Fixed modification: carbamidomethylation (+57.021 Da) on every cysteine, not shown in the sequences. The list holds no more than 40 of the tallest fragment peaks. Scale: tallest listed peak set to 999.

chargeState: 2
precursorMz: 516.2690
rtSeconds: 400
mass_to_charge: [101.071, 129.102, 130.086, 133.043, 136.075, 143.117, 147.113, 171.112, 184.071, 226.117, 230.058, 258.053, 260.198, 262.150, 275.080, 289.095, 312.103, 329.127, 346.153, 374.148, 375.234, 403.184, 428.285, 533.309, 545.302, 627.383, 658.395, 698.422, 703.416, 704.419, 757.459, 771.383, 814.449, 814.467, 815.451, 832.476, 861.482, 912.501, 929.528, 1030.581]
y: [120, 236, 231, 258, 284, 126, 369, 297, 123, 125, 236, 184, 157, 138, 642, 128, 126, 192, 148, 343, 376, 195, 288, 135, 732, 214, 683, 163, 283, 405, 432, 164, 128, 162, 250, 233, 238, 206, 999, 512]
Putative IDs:
* CNVLGNNLK, probability 0.99
Modified residues: only the fixed ones; Precursor error: +0.5 ppm; Bonds covered: 5 of 8; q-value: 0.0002; Stretches of unproven order: C1-N2, G5-N7
Peak labels: {"y1-H2O": 129.102, "y1-NH3": 130.086, "a1": 133.043, "y1": 147.113, "b2-NH3": 258.053, "y2": 260.198, "b2": 275.080, "a3": 346.153, "b3": 374.148, "y5": 545.302, "y6": 658.395, "y7": 757.459}

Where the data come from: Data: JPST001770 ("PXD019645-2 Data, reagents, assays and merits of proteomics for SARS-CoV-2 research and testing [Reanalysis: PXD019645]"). Cleaved with trypsin. Instrument of acquisition: Orbitrap Fusion Lumos.